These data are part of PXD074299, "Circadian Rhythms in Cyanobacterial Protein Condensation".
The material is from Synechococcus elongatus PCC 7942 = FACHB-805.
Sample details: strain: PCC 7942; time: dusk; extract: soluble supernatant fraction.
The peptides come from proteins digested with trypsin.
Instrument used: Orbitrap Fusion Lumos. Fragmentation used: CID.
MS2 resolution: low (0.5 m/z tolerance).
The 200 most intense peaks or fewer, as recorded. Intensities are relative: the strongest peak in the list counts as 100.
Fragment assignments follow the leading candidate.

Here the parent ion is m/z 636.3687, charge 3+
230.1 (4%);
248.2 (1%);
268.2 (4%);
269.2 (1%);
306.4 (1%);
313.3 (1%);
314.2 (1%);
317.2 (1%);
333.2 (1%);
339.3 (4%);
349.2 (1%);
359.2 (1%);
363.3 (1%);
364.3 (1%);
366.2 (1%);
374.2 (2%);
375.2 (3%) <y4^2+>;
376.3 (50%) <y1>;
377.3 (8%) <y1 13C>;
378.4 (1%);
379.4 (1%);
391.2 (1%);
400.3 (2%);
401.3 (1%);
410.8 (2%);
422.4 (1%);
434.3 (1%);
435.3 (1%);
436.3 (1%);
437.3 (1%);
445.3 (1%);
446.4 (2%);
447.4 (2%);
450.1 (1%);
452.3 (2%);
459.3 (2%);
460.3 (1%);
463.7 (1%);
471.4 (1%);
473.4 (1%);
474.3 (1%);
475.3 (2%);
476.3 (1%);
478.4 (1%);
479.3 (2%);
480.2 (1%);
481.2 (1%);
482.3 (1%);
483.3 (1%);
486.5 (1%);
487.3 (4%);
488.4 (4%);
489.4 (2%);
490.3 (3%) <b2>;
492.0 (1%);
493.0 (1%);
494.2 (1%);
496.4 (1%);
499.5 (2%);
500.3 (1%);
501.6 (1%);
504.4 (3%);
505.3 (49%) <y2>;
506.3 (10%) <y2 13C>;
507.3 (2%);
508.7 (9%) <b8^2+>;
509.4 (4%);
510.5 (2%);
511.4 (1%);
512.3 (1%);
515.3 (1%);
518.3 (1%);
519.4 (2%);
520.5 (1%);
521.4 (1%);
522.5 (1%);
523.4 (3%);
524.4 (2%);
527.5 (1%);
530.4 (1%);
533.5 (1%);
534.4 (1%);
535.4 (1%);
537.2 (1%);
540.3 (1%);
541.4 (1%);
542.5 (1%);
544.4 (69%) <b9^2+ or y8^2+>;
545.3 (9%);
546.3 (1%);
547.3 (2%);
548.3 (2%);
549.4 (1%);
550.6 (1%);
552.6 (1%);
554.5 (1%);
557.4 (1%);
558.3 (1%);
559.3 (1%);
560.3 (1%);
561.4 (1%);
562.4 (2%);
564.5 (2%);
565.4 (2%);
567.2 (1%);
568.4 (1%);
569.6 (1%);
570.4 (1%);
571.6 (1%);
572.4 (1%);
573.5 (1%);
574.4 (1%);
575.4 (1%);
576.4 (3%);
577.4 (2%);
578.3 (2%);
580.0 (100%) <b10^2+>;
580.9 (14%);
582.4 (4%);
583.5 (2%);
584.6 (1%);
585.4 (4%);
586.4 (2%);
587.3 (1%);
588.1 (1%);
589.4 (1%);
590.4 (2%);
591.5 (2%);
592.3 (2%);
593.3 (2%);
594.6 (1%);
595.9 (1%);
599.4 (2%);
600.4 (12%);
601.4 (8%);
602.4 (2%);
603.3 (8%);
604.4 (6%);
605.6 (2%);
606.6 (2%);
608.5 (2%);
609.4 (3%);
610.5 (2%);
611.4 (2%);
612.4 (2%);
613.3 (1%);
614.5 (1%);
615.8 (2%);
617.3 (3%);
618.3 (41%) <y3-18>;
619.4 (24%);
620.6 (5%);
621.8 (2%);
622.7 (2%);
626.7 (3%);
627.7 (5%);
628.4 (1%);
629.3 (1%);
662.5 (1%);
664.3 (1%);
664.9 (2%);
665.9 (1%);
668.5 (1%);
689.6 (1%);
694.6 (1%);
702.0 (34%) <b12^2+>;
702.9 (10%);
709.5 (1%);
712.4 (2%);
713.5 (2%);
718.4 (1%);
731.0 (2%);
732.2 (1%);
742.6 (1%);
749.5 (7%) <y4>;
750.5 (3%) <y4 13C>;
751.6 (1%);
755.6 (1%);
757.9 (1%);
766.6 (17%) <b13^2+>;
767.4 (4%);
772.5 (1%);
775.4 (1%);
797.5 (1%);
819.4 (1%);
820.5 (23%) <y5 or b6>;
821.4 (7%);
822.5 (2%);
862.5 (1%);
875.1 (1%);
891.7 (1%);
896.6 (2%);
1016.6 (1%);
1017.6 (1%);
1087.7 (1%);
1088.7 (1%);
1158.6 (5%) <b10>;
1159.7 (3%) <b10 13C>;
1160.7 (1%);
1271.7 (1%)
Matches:
- (tmt)-LFAAGMPVAALMEK(tmt) (0.95)
Calculated mass: 1906.0826 Da | Mass error: +0.9 ppm | Share of listed intensity explained: 54% | Bonds covered: 5 of 13 | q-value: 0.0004 | Stretches of unproven order: L1-F2, A3-V8, L11-M12